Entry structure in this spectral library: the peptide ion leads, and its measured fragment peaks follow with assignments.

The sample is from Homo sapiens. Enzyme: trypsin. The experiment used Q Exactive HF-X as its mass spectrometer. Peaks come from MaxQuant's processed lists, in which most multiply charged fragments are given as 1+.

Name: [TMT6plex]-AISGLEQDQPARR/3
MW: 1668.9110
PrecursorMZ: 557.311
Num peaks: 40
110.071 78
156.077 31
175.119 37 y1
190.053 12
224.114 13
225.098 12
230.170 99 whole tag
252.109 9
273.212 10 a1
301.207 11 b1
305.180 13
305.674 15 y5-NH3^2
345.197 18
349.162 12
376.275 59
377.157 10
413.160 15
444.301 15
464.189 10
482.284 12 y4-NH3
486.287 10
489.360 9
499.311 12 y4
520.329 16
586.413 86
589.332 9
617.327 24
627.368 16 y5
643.434 10 a5
671.430 16 b5
673.445 41
719.386 19
792.494 10
800.473 9 b6
874.503 39
1014.558 12
1325.766 15
1495.811 20 b12
1513.835 100
1669.953 72
Reliability: high, 99%